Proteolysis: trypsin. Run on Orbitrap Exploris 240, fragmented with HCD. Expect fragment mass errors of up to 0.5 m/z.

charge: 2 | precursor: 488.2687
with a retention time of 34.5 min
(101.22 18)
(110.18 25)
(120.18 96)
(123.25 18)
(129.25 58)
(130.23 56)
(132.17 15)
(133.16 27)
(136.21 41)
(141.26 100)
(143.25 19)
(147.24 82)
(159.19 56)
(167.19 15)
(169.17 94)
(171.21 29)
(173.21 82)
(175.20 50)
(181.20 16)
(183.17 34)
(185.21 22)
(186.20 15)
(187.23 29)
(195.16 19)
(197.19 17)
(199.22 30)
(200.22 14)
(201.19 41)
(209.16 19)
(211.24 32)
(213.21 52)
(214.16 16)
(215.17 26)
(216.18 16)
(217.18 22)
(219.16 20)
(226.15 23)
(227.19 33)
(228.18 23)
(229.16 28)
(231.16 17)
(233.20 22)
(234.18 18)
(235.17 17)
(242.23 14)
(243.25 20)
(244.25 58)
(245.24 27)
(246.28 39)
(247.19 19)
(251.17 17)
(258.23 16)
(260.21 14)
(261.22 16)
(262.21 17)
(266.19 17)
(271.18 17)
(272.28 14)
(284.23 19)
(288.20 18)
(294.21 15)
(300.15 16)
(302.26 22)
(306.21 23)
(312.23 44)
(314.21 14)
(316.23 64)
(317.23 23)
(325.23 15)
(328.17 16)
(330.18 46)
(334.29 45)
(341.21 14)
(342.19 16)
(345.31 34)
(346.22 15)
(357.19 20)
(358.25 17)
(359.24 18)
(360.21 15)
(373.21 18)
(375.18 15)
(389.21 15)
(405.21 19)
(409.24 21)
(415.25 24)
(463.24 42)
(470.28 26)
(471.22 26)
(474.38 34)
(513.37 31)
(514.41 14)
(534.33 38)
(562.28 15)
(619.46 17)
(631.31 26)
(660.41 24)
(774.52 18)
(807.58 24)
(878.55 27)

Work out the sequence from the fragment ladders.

Precursor at m/z 488.2687 and 2+, hence neutral mass 974.523 Da.

The y series is read from the C-terminus and starts from water plus a proton (19.018):
y1 147.24: +128.22 = K/Q
y2 246.28: +99.04 = V
y3 345.31: +99.03 = V
y4 474.38: +129.07 = E
y5 660.41: +186.03 = W
y6 807.58: +147.17 = F
y7 878.55: +70.97 = A
From the last y ion to the intact peptide (MH+): 96.98 = P

b series, reading in from the N-terminus, initial value a proton (1.007):
b2 169.17: +168.16 = possibly A + P (order not shown)
b3 316.23: +147.06 = F
b5 631.31: +315.08 = possibly E + W (order not shown)
What remains between the final b ion and the whole peptide (MH+, less water)? 326.21 = possibly Y + Y

Match = PAFWEVVK, mass (calc.) = 974.523 Da. The mass differences alone cannot distinguish K from Q.

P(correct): 99%
Explained peaks: 120.18 -> Imm-F; 129.25 -> y1-H2O; 141.26 -> a2; 147.24 -> y1; 159.19 -> Imm-W; 169.17 -> b2; 246.28 -> y2; 288.20 -> a3; 316.23 -> b3; 345.31 -> y3; 474.38 -> y4; 631.31 -> b5; 660.41 -> y5; 807.58 -> y6; 878.55 -> y7